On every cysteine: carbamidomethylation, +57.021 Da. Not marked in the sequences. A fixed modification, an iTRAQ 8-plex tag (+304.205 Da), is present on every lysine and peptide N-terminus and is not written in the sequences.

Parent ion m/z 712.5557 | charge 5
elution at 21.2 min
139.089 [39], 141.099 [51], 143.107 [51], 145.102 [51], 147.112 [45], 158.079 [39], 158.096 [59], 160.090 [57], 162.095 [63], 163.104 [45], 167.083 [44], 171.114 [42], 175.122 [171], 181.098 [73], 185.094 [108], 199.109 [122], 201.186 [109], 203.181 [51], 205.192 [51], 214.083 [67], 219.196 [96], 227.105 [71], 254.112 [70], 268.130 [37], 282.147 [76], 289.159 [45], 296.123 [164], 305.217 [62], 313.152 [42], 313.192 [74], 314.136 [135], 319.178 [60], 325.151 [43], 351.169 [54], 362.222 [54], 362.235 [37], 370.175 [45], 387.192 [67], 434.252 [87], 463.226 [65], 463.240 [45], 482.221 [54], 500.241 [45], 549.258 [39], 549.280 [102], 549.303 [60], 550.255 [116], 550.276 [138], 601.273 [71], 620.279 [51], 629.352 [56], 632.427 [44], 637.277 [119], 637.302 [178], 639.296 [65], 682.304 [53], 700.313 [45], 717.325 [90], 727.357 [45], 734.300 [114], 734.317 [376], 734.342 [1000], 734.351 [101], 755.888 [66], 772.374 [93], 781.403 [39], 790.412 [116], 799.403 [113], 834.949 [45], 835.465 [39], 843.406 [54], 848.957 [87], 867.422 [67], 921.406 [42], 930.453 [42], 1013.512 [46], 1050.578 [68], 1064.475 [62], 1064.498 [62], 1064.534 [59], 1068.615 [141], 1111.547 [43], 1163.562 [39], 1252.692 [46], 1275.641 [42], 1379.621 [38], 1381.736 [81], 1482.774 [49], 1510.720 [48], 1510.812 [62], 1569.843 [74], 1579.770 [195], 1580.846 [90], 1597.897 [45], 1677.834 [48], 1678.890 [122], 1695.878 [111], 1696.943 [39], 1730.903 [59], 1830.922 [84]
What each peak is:
160.090 y3++
175.122 y1+
296.123 int PSE-H2O
314.136 int PSE
319.178 y3+
434.252 b1+
463.226 y5+
549.280 b2+
550.255 y6+
637.302 y7+
717.325 y8-NH3+
734.342 y8+
755.888 b8++
790.412 b9-H2O++
799.403 b9++
848.957 b10++
1064.498 y12+
1068.615 b4+
1163.562 y13+
1252.692 b6+
1379.621 y15+
1381.736 b7+
1510.812 b8+
1678.890 b10-H2O+
Rank 1: EDKSPSEESVPTTSPESVSGSVPSSGSSGR (confidence 99%)
Modified residues: only the fixed ones
Formula: C132[13C]14H240N40[15N]2O60
Calculated mass: 3557.7430 Da
Error: -0.3 ppm
Share of listed intensity explained: 39%
Bonds covered: 17 of 29
Neutral mass: 3557.742 Da
Stretches of unproven order: K3-S4, P5-S6, P11-P15, E16-S17, S19-V22, G26-S27, S28-G29

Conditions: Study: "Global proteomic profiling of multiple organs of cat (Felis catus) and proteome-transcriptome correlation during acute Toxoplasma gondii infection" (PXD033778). Taxonomy: Felis catus. Sample details: time: 7 days post-infection. The enzyme used for digestion was trypsin. Instrument: TripleTOF 5600.